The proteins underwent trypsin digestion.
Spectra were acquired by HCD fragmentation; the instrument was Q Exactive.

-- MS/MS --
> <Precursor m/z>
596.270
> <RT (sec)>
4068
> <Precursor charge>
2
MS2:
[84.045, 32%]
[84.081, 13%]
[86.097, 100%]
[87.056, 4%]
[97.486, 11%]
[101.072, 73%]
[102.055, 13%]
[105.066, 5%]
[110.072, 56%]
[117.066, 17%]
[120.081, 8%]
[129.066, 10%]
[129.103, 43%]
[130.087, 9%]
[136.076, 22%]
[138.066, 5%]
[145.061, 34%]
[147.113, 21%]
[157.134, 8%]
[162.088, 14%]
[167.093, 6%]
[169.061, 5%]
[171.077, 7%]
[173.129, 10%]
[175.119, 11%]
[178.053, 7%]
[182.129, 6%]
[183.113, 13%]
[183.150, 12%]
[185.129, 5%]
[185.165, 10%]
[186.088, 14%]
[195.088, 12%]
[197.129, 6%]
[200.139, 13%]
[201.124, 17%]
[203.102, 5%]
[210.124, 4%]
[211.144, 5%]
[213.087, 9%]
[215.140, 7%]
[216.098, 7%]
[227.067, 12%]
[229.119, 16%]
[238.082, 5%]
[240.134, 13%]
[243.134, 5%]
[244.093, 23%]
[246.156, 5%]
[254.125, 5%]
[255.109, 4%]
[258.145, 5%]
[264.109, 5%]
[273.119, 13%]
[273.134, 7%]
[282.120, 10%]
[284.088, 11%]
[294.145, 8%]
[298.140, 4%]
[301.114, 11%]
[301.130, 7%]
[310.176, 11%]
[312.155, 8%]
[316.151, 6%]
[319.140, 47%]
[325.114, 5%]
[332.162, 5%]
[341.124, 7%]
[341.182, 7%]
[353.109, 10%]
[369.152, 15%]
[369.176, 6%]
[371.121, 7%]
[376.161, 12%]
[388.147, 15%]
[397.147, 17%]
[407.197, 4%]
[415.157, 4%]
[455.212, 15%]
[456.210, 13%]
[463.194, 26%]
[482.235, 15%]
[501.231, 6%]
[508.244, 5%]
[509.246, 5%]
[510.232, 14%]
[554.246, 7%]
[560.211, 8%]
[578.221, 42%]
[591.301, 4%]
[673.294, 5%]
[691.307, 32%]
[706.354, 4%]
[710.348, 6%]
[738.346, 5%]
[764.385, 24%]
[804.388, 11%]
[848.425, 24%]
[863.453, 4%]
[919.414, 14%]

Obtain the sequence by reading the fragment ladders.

The precursor m/z of 596.270 at charge 2+ translates to a neutral mass of 1190.525 Da.

y series (read from the C-terminus; start 19.018, water plus a proton):
y2 319.140: +300.122 = a gap (could be H + Y, or N + W, in either order)
y3 376.161: +57.021 = G
y4 463.194: +87.033 = S
y5 578.221: +115.027 = D
y6 691.307: +113.086 = L/I
y7 804.388: +113.081 = L/I
y8 919.414: +115.026 = D
Delta (MH+ - last y): 272.12 = unidentified residues

Reading the b ions from the N-terminus, with a proton (1.007) as the start:
b2 145.061: +144.054 = a gap (could be G + S, in either order)
b3 273.119: +128.058 = Q
b4 388.147: +115.028 = D
b5 501.231: +113.084 = L/I

Together the steps give <gap 144.054>QDLLDSG<gap 300.122>, with each open stretch written as its mass. I and L are not distinguished.

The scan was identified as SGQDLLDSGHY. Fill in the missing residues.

SG weighs 144.053, for the gap of 144.054.
HY weighs 300.122, for the gap of 300.122.
Total: 1190.520 Da calculated, 1190.525 Da from the precursor.

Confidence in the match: 99%
Peak assignments: 319.140 y2 +HY | 376.161 y3 +G | 463.194 y4 +S | 578.221 y5 +D | 691.307 y6 +L | 804.388 y7 +L | 919.414 y8 +D | 145.061 b2 +SG | 273.119 b3 +Q | 388.147 b4 +D | 501.231 b5 +L | 301.130 y2-H2O | 560.211 y5-H2O | 673.294 y6-H2O | 255.109 b3-H2O | 371.121 b4-NH3 | 117.066 a2 | 264.109 int SGH-H2O | 282.120 int SGH | 298.140 int LDS-H2O | 301.114 int GQD | 316.151 int LDS | 397.147 int DSGH | 84.045 immonium Q-NH3 | 86.097 immonium L/I | 101.072 immonium Q | 110.072 immonium H | 136.076 immonium Y